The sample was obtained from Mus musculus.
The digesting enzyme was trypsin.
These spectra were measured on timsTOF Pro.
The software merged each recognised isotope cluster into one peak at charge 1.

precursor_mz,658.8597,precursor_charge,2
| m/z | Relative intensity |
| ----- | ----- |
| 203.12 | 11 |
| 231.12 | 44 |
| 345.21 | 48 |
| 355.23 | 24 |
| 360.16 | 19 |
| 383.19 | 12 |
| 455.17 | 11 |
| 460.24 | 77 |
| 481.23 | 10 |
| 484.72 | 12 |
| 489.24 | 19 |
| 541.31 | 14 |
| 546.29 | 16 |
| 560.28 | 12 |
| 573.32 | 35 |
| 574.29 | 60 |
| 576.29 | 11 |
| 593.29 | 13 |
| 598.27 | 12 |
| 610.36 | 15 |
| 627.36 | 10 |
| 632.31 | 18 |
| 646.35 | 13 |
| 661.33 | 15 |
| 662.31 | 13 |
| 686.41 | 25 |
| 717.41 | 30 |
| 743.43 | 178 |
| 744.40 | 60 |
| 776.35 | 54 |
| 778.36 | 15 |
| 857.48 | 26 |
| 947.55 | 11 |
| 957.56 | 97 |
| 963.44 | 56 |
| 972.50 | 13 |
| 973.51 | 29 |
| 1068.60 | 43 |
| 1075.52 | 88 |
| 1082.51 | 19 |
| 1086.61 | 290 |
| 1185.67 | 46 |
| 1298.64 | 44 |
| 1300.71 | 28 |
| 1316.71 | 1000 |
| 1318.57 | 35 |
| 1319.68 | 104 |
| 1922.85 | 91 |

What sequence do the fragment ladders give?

With m/z 658.8597 and charge 2+, the precursor has a neutral mass of 1315.705 Da.

Start at 19.018 (water plus a proton) and follow the y series from the C-terminus:
y(n) 345.21: +326.19 = a gap of unknown composition
y(n) 460.24: +115.03 = D
y(n) 573.32: +113.08 = L/I
y(n) 686.41: +113.09 = L/I
y(n) 743.43: +57.02 = G
y(n) 957.56: +214.13 = a gap that could be L/I + T
y(n) 1086.61: +129.05 = E
y(n) 1185.67: +99.06 = V
Step from the last y ion to MH+: 131.04 = M

b ions: N-terminus first, starting mass one proton (1.007):
b2 231.12: +230.11 = a gap that could be M + V
b3 360.16: +129.04 = E
b(n) 574.29: +214.13 = a gap that could be L/I + T
b(n) 744.40: +170.11 = a gap that could be A + V, or G + L/I
b(n) 857.48: +113.08 = L/I
b(n) 972.50: +115.02 = D
Subtracting water and the last b ion from MH+: 326.20 = a gap of unknown composition

Partial sequence: MVE[214.13]GLLD[326.19]. L stands for leucine or isoleucine, which have the same mass.

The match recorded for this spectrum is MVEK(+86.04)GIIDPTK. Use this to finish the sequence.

The gap of 214.13 is K(+86.04), calculated 214.132.
The gap of 326.19 is PTK, calculated 326.195.
The whole peptide comes to 1315.706 Da, against 1315.705 measured.

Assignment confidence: probable, 90%
Marked peaks:
| m/z | ion |
|---|---|
| 1316.71 | parent |
| 1086.61 | y9 |
| 743.43 | y7 |
| 957.56 | y8 |
| 460.24 | y4 |
| 574.29 | b4 |
| 744.40 | b6 |
| 345.21 | y3 |
| 1185.67 | y10 |
| 231.12 | b2 |
| 1068.60 | y9-H2O |
| 573.32 | y5 |
| 857.48 | b7 |
| 686.41 | y6 |
| 360.16 | b3 |
| 546.29 | a4 |
| 972.50 | b8 |
| 203.12 | a2 |